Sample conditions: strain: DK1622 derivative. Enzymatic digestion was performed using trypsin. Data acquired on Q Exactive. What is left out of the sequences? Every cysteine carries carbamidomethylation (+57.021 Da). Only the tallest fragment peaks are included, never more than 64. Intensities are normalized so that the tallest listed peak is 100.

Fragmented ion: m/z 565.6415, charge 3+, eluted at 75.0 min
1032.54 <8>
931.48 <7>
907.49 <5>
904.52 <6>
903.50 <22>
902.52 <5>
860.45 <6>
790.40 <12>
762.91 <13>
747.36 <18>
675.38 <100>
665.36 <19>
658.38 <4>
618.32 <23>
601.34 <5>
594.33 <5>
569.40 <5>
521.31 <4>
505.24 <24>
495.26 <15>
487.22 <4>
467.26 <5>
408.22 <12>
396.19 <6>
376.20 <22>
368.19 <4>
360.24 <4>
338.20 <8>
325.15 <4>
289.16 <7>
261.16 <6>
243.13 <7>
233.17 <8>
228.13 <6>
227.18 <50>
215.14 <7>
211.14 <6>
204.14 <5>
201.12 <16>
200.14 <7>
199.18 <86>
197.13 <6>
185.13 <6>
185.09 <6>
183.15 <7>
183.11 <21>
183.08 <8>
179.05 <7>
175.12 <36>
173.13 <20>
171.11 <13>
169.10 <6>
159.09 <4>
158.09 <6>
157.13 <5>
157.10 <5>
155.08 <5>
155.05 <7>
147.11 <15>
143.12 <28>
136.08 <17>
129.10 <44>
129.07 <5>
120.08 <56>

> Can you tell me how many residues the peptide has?
17 residues in total.

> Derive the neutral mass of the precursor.
1693.903 Da, found by subtracting 1.00728 from the m/z and multiplying the difference by 3.

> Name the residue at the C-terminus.
Arginine, symbol R.

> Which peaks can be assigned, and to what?
175.12 y1 +R; 289.16 y3 +GG; 376.20 y4 +S; 505.24 y5 +E; 618.32 y6 +L; 747.36 y7 +E; 860.45 y8 +L; 931.48 y9 +A; 762.91 y15^2; 171.11 b2 +GL; 665.36 b7; 158.09 y1-NH3; 487.22 y5-H2O; 143.12 a2; 396.19 int PPSN; 495.26 int PPSNV; 594.33 int PPSNVV

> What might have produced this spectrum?
1. GLPPSNVVALELESGGR | 99%